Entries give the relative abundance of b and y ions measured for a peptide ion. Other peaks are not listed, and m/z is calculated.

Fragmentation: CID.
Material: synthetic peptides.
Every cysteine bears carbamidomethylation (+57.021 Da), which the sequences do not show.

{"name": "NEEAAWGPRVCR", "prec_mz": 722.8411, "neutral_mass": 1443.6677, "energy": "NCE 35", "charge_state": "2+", "mz": [244.093, 335.150, 373.135, 434.218, 444.173, 465.740, 501.259, 506.236, 515.210, 536.777, 555.770, 601.298, 635.785, 665.820, 687.372, 701.289, 744.393, 758.310, 930.473, 1001.510, 1011.464, 1072.547, 1110.533, 1270.563], "RelativeIntensity": [6, 4, 13, 8, 8, 10, 8, 1, 8, 100, 3, 99, 1, 12, 6, 14, 8, 3, 4, 3, 6, 1, 5, 17], "ann": ["b2", "y2", "b3", "y3", "b4", "y7^2", "y8^2", "b9^2", "b5", "y9^2", "b10^2", "y10^2", "b11^2", "y11^2", "y5", "b6", "y6", "b7", "y7", "y8", "b9", "y9", "b10", "b11"]}

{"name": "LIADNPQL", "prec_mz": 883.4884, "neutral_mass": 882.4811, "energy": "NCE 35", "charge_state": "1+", "mz": [260.160, 298.213, 357.213, 413.239, 471.256, 527.282, 586.283, 624.335, 657.320, 752.394, 770.404], "RelativeIntensity": [2, 2, 100, 2, 23, 37, 6, 23, 28, 58, 5], "ann": ["y2", "b3", "y3", "b4", "y4", "b5", "y5", "b6", "y6", "b7", "y7"]}

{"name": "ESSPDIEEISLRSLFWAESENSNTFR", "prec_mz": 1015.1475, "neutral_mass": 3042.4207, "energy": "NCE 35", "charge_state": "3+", "mz": [304.114, 322.187, 369.680, 423.235, 434.201, 477.717, 516.194, 537.278, 542.239, 577.757, 624.310, 629.278, 670.797, 678.836, 722.352, 738.353, 744.331, 758.320, 778.894, 800.873, 844.389, 852.428, 867.396, 887.363, 922.440, 945.468, 954.428, 978.982, 980.986, 1000.447, 1022.498, 1045.507, 1079.040, 1083.470, 1087.479, 1089.023, 1143.561, 1153.545, 1154.507, 1200.563, 1208.082, 1210.566, 1254.082, 1264.624, 1311.104, 1322.138, 1340.587, 1356.664, 1361.628, 1370.664, 1414.180, 1435.162, 1443.696, 1487.655, 1556.780, 1600.739, 1687.771, 1703.849, 1889.928], "RelativeIntensity": [2, 5, 1, 10, 1, 2, 3, 15, 4, 5, 25, 6, 30, 5, 12, 64, 23, 3, 9, 3, 11, 14, 48, 6, 44, 26, 100, 32, 38, 14, 9, 15, 35, 95, 4, 6, 39, 16, 88, 7, 88, 11, 16, 25, 5, 6, 52, 6, 17, 76, 19, 3, 4, 36, 11, 1, 14, 9, 2], "ann": ["b3", "y2", "y6^2", "y3", "y7^2", "y8^2", "b5", "y4", "y9^2", "y10^2", "y5", "b6", "y11^2", "b12^2", "b13^2", "y6", "y12^2", "b7", "b14^2", "y13^2", "y14^2", "b15^2", "y7", "b8", "y15^2", "b16^2", "y8", "y16^2", "b17^2", "b9", "y17^2", "b18^2", "y18^2", "y9", "b10", "b19^2", "y19^2", "b20^2", "y10", "b11", "y20^2", "b21^2", "b22^2", "y21^2", "b23^2", "y22^2", "y11", "b12", "b24^2", "y23^2", "y24^2", "b25^2", "b13", "y12", "b14", "y13", "y14", "b15", "b16"]}

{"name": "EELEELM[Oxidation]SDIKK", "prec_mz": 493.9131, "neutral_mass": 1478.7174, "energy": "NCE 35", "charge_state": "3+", "mz": [194.650, 259.092, 295.679, 369.197, 372.177, 388.292, 425.739, 503.319, 554.781, 590.351, 611.323, 630.262, 667.313, 675.845, 737.386], "RelativeIntensity": [3, 2, 7, 10, 4, 2, 37, 4, 78, 6, 100, 2, 3, 3, 2], "ann": ["y3^2", "b2", "y5^2", "y6^2", "b3", "y3", "y7^2", "y4", "y9^2", "y5", "y10^2", "b5", "b11^2", "y11^2", "y6"]}

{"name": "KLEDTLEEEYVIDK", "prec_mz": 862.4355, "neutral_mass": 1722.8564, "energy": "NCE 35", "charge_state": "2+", "mz": [262.140, 371.229, 375.224, 474.292, 486.256, 544.261, 569.287, 587.304, 625.793, 637.356, 675.327, 700.388, 766.398, 789.383, 798.388, 829.430, 895.441, 958.473, 1024.483, 1087.515, 1137.567, 1238.615, 1250.579, 1349.647, 1353.642, 1462.731, 1482.685, 1577.758, 1595.769], "RelativeIntensity": [13, 9, 33, 21, 45, 2, 8, 9, 5, 39, 5, 25, 25, 5, 10, 34, 50, 24, 67, 43, 47, 100, 34, 83, 41, 59, 61, 37, 48], "ann": ["y2", "b3", "y3", "y4", "b4", "b9^2", "y9^2", "b5", "b10^2", "y5", "b11^2", "b6", "y6", "b13^2", "y13^2", "b7", "y7", "b8", "y8", "b9", "y9", "y10", "b10", "b11", "y11", "b12", "y12", "b13", "y13"]}

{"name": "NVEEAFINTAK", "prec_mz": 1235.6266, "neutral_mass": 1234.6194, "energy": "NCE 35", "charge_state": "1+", "mz": [433.241, 472.204, 543.241, 546.325, 690.309, 693.393, 764.430, 803.393, 893.473, 917.436, 1018.484, 1022.515, 1089.521, 1121.584], "RelativeIntensity": [62, 10, 39, 72, 96, 82, 100, 86, 87, 14, 43, 79, 33, 21], "ann": ["y4", "b4", "b5", "y5", "b6", "y6", "y7", "b7", "y8", "b8", "b9", "y9", "b10", "y10"]}

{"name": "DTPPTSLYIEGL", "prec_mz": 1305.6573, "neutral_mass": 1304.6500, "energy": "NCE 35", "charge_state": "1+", "mz": [594.313, 707.397, 712.351, 794.429, 875.415, 988.499, 992.530, 1089.583, 1117.541, 1174.563, 1190.630], "RelativeIntensity": [1, 1, 6, 1, 14, 35, 2, 100, 42, 17, 2], "ann": ["y5", "y6", "b7", "y7", "b8", "b9", "y9", "y10", "b10", "b11", "y11"]}

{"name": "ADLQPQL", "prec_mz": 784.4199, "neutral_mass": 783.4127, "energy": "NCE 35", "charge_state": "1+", "mz": [260.160, 357.213, 428.214, 485.272, 525.267, 598.356, 653.325], "RelativeIntensity": [1, 100, 4, 3, 3, 2, 12], "ann": ["y2", "y3", "b4", "y4", "b5", "y5", "b6"]}

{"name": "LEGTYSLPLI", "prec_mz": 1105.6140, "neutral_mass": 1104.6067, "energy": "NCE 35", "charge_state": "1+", "mz": [342.239, 455.323, 651.298, 705.418, 764.383, 861.435, 863.487, 974.519, 992.530], "RelativeIntensity": [8, 6, 10, 2, 100, 8, 2, 37, 4], "ann": ["y3", "y4", "b6", "y6", "b7", "b8", "y8", "b9", "y9"]}

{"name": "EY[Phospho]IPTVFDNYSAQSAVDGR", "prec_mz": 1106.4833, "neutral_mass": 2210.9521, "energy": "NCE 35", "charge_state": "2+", "mz": [347.167, 373.080, 446.236, 486.164, 517.273, 583.216, 604.305, 641.787, 684.264, 715.321, 732.363, 764.855, 783.332, 803.401, 815.379, 863.905, 890.433, 920.447, 930.401, 1041.962, 1045.428, 1053.496, 1159.471, 1167.539, 1282.566, 1322.534, 1409.566, 1429.634, 1480.603, 1528.703, 1608.662, 1629.750, 1695.694, 1726.803, 1766.731, 1839.887, 1865.799, 1980.826], "RelativeIntensity": [6, 4, 4, 13, 7, 1, 18, 1, 3, 4, 13, 14, 22, 12, 2, 63, 36, 30, 15, 10, 9, 15, 5, 19, 35, 8, 5, 100, 4, 22, 8, 1, 2, 49, 3, 2, 7, 4], "ann": ["y3", "b2", "y4", "b3", "y5", "b4", "y6", "y12^2", "b5", "y13^2", "y7", "y14^2", "b6", "y8", "y15^2", "y16^2", "y9", "y17^2", "b7", "y18^2", "b8", "y10", "b9", "y11", "y12", "b10", "b11", "y13", "b12", "y14", "b13", "y15", "b14", "y16", "b15", "y17", "b16", "b17"]}

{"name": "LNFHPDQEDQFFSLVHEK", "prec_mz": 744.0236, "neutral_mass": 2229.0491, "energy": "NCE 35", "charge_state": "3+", "mz": [228.134, 256.645, 276.155, 356.703, 375.203, 413.214, 426.704, 430.237, 491.225, 503.771, 512.283, 548.738, 567.801, 609.314, 612.768, 625.367, 686.302, 689.836, 712.399, 724.341, 753.865, 759.836, 803.352, 811.378, 852.400, 859.467, 909.428, 928.434, 977.958, 981.442, 1001.968, 1006.536, 1042.479, 1058.990, 1096.469, 1134.594, 1224.528, 1249.621, 1371.596], "RelativeIntensity": [3, 2, 3, 4, 3, 12, 4, 7, 4, 6, 28, 10, 5, 7, 23, 20, 24, 5, 55, 13, 2, 3, 5, 5, 8, 100, 7, 23, 18, 9, 14, 28, 14, 3, 17, 4, 16, 2, 6], "ann": ["b2", "y4^2", "y2", "y6^2", "b3", "y3", "b7^2", "y7^2", "b8^2", "y8^2", "y4", "b9^2", "y9^2", "b5", "b10^2", "y5", "b11^2", "y11^2", "y6", "b6", "y12^2", "b12^2", "b13^2", "y13^2", "b7", "y7", "b15^2", "y15^2", "b16^2", "b8", "y16^2", "y8", "b17^2", "y17^2", "b9", "y9", "b10", "y10", "b11"]}

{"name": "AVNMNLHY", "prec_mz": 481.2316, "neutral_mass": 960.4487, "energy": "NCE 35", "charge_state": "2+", "mz": [171.113, 182.081, 285.156, 319.140, 390.695, 396.179, 416.196, 432.224, 445.713, 530.239, 546.267, 643.323, 677.308, 780.382, 791.350], "RelativeIntensity": [15, 2, 10, 7, 3, 35, 7, 6, 7, 2, 18, 3, 17, 4, 100], "ann": ["b2", "y1", "b3", "y2", "b7^2", "y6^2", "b4", "y3", "y7^2", "b5", "y4", "b6", "y5", "b7", "y6"]}